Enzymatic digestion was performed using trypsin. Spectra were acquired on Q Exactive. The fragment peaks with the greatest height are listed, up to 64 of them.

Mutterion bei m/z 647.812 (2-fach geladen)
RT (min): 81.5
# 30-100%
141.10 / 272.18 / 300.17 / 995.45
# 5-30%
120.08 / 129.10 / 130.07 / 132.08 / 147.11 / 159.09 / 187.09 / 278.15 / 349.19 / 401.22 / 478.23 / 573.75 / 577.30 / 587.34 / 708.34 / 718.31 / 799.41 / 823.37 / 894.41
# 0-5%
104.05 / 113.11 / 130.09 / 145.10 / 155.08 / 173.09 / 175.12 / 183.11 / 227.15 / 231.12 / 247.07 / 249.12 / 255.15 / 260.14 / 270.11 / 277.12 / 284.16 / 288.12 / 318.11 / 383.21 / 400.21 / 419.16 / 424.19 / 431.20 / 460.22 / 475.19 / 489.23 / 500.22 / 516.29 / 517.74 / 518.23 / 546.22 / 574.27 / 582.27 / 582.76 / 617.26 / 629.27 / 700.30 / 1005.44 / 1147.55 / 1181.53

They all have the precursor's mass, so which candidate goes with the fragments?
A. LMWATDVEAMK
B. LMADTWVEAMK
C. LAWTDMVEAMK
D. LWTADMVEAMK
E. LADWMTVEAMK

D
b and y ion matches: 6 for A, 7 for B, 8 for C, 12 for D and 7 for E.

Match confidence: confident, 99%
Annotation:
y1: 147.11
y2: 278.15
y3: 349.19
y4: 478.23
y5: 577.30
y6: 708.34
y7: 823.37
y8: 894.41
y9: 995.45
y10: 1181.53
b2: 300.17
b3: 401.22
y1-H2O: 129.10
y1-NH3: 130.09
y4-H2O: 460.22
y9-H2O^2: 489.23
y10-H2O^2: 582.27
y10-NH3^2: 582.76
b3-H2O: 383.21
a2: 272.18
internal TA-CO: 145.10
internal TA-H2O: 155.08
internal TA: 173.09
internal MV: 231.12
internal DM: 247.07
internal TAD-H2O: 270.11
internal TAD: 288.12
internal ADM: 318.11
internal TADM: 419.16
internal MVEA: 431.20
internal DMVE: 475.19
Imm-M: 104.05
Imm-W: 159.09